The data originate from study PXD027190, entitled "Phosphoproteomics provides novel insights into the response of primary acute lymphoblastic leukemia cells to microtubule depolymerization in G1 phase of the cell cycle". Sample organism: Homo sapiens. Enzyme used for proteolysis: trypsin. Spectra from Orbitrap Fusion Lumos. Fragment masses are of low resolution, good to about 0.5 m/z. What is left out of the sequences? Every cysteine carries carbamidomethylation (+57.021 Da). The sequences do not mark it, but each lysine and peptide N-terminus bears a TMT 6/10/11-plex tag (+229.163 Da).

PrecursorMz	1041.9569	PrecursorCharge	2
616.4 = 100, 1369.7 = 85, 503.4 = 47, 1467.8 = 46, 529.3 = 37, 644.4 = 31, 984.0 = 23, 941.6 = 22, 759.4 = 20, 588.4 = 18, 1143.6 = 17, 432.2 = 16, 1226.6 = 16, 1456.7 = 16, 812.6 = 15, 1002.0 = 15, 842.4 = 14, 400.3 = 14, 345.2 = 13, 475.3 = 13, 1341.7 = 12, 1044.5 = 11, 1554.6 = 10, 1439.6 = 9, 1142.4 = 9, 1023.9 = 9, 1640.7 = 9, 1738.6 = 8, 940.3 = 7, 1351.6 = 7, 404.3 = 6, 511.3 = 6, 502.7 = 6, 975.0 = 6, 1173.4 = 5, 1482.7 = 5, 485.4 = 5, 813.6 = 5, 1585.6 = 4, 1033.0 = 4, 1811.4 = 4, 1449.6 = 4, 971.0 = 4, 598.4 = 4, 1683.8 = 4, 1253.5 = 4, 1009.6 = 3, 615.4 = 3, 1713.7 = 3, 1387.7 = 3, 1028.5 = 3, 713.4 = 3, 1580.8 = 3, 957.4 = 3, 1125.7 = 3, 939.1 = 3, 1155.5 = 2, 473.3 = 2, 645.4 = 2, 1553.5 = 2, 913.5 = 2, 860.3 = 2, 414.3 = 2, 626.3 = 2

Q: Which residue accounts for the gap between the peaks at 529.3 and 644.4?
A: gap=115.1; residue=aspartate (D); residue mass=115.0

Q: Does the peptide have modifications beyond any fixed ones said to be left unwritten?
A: Yep: phosphorylation on T10.

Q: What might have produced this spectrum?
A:
#1 DSAIPVESDT(ph)DDEGAPR (95%)

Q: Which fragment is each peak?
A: 400.3: y4; 529.3: y5; 644.4: y6; 759.4: y7; 940.3: y8; 1142.4: y10; 1467.8: y13; 1580.8: y14; 345.2: b1; 432.2: b2; 503.4: b3; 616.4: b4; 713.4: b5; 812.6: b6; 941.6: b7; 1028.5: b8; 1143.6: b9; 1439.6: b11; 1554.6: b12; 1683.8: b13; 511.3: y5-H2O; 626.3: y6-H2O; 842.4: y8-H3PO4; 957.4: y9-H3PO4; 1044.5: y10-H3PO4; 1173.4: y11-H3PO4; 1253.5: y11-H2O; 1369.7: y13-H3PO4; 1449.6: y13-H2O; 1482.7: y14-H3PO4; 1640.7: y16-H3PO4; 414.3: b2-H2O; 485.4: b3-H2O; 598.4: b4-H2O; 1125.7: b9-H2O; 1226.6: b10-H3PO4; 1341.7: b11-H3PO4; 1456.7: b12-H3PO4; 1585.6: b13-H3PO4; 1713.7: b15-H3PO4; 404.3: a2; 475.3: a3; 588.4: a4; 913.5: a7; 1033.0: parent-H2O++; 645.4: y6 isotope; 813.6: b6 isotope

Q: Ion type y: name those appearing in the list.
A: y4, y5, y6, y7, y8, y10, y13 and y14.